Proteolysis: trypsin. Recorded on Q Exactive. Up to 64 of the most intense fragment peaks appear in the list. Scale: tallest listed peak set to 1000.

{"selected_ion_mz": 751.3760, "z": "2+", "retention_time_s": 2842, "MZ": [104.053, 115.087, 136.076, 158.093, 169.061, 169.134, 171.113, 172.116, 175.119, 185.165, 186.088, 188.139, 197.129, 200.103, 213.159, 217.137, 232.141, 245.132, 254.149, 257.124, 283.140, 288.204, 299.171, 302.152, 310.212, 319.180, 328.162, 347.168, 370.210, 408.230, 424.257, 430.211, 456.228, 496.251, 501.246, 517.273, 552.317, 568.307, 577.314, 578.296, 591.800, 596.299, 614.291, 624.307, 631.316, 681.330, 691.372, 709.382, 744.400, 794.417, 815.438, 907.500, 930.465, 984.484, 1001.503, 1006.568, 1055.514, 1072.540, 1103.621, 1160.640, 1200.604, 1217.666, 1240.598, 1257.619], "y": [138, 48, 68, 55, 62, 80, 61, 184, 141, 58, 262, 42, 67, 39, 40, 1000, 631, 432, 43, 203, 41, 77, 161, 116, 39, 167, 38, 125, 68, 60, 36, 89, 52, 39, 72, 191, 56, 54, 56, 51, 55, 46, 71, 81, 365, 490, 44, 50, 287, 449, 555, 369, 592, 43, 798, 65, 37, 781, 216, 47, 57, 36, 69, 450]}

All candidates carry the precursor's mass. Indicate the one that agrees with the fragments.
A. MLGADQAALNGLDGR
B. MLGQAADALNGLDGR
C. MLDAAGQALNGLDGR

B

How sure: 99%
Annotated peaks:
217.137  a2
1001.503  y10
1072.540  y11
232.141  y2
930.465  y9
815.438  y8
1257.619  y13
245.132  b2
631.316  y6
744.400  y7
186.088  GQ internal
257.124  GQA internal
517.273  y5
299.171  LGQ internal
175.119  y1
104.053  imm. M
347.168  y3
302.152  b3
430.211  b4
501.246  b5
614.291  y6-NH3
1240.598  y13-NH3
370.210  LGQA internal
171.113  LG internal
1200.604  y12
591.800  y12-H2O++
158.093  y1-NH3
984.484  y10-NH3
200.103  QA internal
328.162  GQAA internal
1055.514  y11-NH3